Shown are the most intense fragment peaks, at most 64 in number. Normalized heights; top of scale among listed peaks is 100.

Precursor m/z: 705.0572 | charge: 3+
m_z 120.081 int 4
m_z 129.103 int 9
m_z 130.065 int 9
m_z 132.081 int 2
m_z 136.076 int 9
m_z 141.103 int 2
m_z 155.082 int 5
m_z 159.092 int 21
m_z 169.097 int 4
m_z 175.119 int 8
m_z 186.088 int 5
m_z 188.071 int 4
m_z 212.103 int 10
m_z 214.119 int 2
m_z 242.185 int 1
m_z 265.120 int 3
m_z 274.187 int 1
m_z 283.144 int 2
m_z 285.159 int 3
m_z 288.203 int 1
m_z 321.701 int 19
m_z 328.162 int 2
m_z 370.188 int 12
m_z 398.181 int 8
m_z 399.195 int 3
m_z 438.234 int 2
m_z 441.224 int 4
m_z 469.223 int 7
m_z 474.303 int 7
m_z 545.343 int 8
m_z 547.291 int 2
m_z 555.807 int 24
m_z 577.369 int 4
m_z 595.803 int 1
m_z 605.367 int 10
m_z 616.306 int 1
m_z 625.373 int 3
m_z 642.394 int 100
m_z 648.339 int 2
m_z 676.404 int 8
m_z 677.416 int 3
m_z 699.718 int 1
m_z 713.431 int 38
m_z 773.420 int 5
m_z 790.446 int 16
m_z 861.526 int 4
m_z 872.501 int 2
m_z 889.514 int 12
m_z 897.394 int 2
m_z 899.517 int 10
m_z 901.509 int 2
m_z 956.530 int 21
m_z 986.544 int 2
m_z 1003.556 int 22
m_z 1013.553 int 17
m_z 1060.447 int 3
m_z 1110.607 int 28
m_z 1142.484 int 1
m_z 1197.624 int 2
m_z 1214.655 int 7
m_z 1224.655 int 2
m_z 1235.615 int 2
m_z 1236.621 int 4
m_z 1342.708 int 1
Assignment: KITYVANVNPGGWAPASVLR (prob. 99%)
Mods: none
Chemical formula: C97H153N27O26
Theoretical neutral mass: 2112.1480 Da
Precursor error: +0.8 ppm
Intensity explained: 85%
Cleavages seen: 15 of 19
Protein match: Ceramide transfer protein (CERT1, Q9Y5P4)
Position in protein: 576-595
Order not shown by the fragments: K1-I2, T3-V5, S17-V18
Matched peaks:
- 136.076: Imm-Y
- 141.103: int. AP-CO
- 155.082: int. PG
- 159.092: Imm-W
- 169.097: int. AP
- 175.119: y1
- 186.088: int. AN
- 212.103: int. NP
- 214.119: int. NV
- 242.185: b2
- 265.120: int. TY
- 285.159: int. VAN
- 288.203: y2
- 321.701: y6++
- 328.162: int. NVN
- 398.181: int. PGGW
- 469.223: int. PGGWA
- 474.303: y4
- 545.343: y5
- 547.291: y11-NH3++
- 555.807: y11++
- 577.369: a5
- 605.367: b5
- 625.373: y6-NH3
- 642.394: y6
- 676.404: b6
- 713.431: y7
- 773.420: b7-NH3
- 790.446: b7
- 861.526: a8
- 889.514: b8
- 899.517: y8
- 956.530: y9
- 1003.556: b9
- 1013.553: y10
- 1110.607: y11
- 1197.624: b12-NH3
- 1214.655: b12
- 1224.655: y12

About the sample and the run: The sample comes from Homo sapiens. Fragmentation type: HCD.